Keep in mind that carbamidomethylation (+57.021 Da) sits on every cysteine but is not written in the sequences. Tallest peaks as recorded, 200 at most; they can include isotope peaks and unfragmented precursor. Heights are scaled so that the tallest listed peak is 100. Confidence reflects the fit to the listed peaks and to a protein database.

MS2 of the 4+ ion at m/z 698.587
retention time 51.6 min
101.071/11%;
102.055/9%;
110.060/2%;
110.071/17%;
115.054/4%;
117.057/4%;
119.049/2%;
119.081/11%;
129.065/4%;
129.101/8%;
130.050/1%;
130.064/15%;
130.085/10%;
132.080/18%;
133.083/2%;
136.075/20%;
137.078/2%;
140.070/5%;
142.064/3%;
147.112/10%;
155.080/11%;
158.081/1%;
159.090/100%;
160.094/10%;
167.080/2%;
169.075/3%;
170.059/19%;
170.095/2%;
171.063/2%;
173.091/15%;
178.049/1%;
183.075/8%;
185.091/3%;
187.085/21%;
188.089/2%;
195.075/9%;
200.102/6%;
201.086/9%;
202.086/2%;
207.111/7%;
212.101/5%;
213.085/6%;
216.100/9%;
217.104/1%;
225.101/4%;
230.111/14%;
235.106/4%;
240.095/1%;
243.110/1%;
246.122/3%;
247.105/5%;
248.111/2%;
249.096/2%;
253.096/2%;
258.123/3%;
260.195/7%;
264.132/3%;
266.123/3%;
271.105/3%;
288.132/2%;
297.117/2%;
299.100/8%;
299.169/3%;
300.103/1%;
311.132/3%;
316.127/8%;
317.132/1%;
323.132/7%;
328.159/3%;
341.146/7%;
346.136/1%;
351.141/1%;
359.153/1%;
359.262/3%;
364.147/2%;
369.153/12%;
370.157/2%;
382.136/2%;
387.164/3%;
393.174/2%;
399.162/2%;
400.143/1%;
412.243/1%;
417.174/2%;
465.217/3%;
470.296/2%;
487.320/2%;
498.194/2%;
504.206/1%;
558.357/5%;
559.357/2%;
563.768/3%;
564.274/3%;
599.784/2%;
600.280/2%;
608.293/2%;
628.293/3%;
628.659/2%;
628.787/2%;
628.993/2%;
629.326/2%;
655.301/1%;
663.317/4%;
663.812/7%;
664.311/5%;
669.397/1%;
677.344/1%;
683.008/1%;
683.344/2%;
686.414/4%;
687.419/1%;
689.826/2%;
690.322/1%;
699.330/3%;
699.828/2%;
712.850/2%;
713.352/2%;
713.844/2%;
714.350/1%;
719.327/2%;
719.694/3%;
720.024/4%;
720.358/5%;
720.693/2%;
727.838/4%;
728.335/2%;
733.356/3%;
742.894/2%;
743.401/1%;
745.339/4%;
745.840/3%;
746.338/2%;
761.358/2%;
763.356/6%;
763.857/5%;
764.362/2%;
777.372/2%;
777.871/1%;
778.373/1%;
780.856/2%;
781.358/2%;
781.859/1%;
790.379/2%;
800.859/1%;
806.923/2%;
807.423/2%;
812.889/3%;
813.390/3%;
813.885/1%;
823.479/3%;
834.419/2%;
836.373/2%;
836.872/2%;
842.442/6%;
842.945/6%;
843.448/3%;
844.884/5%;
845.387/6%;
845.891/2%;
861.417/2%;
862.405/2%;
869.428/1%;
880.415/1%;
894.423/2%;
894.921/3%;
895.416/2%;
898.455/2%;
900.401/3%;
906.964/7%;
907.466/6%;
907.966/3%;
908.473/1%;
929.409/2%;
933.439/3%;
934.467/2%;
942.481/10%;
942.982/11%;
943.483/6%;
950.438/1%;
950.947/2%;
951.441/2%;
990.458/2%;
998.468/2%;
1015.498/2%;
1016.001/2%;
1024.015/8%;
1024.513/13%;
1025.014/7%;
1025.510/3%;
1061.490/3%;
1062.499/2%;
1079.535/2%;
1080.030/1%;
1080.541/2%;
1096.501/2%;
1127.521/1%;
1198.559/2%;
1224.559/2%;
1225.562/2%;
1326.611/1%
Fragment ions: 147.112 y1 +K, 260.195 y2 +I, 359.262 y3 +V, 487.320 y4 +Q, 558.357 y5 +A, 686.414 y6 +Q, 823.479 y7 +H, 412.243 y7^2, 742.894 y12^2, 806.923 y13^2 +Q, 842.442 y14^2 +A, 906.964 y15^2 +E, 942.481 y16^2 +A, 628.659 y16^3, 1024.015 y17^2 +Y, 683.008 y17^3, 201.086 b2 +EA, 387.164 b3 +W, 129.101 y1-H2O, 130.085 y1-NH3, 470.296 y4-NH3, 898.455 y15-NH3^2, 1015.498 y17-NH3^2, 1079.535 y18-NH3^2, 183.075 b2-H2O, 369.153 b3-H2O, 498.194 b4-H2O, 102.055 a1, 173.091 a2, 200.102 int. AQ, 207.111 int. YA-CO, 212.101 int. TQ-H2O, 230.111 int. TQ, 235.106 int. YA, 258.123 int. AW, 266.123 int. QH, 288.132 int. WE-CO, 299.169 int. AQV, 316.127 int. WE, 328.159 int. QAQ, 341.146 int. ETQ-H2O, 346.136 int. YAE-H2O, 359.153 int. ETQ, 364.147 int. YAE, 393.174 int. TQY, 399.162 int. WET-H2O, 417.174 int. WET, 465.217 int. QHQA, 101.071 imm. Q, 110.071 imm. H, 136.075 imm. Y, 159.090 imm. W, 137.078 imm. Y+i, 160.094 imm. W+i, 317.132 int. WE+i, 370.157 b3-H2O+i, 559.357 y5+i, 628.993 y16^3+i, 629.326 y16^3+2i, 683.344 y17^3+i, 687.419 y6+i, 743.401 y12^2+i, 807.423 y13^2+i, 842.945 y14^2+i, 843.448 y14^2+2i, 907.466 y15^2+i, 907.966 y15^2+2i, 908.473 y15^2+3i, 942.982 y16^2+i, 943.483 y16^2+2i, 1016.001 y17-NH3^2+i, 1024.513 y17^2+i, 1025.014 y17^2+2i, 1025.510 y17^2+3i, 1080.030 y18-NH3^2+i, 1080.541 y18-NH3^2+2i
Plausible peptides:
  EAWETQYAEAQTRFEQHQAQVIK | 0.99
Chemical formula: C123H183N35O40
Monoisotopic mass: 2790.3362 Da
Backbone bonds with an ion: 15 of 22
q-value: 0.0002
Precursor neutral mass: 2790.319 Da
Stretches of unproven order: E1-A2, E4-Q6, T12-Q16

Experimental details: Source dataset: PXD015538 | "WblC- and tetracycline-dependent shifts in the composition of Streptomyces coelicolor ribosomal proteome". Species of origin: Streptomyces coelicolor A3(2). Sample details: strain: A3(2); material: 70S ribosome fraction; genotype: wild type; treatment: untreated. Digest: trypsin. Spectra were acquired by HCD fragmentation; the instrument was Q Exactive.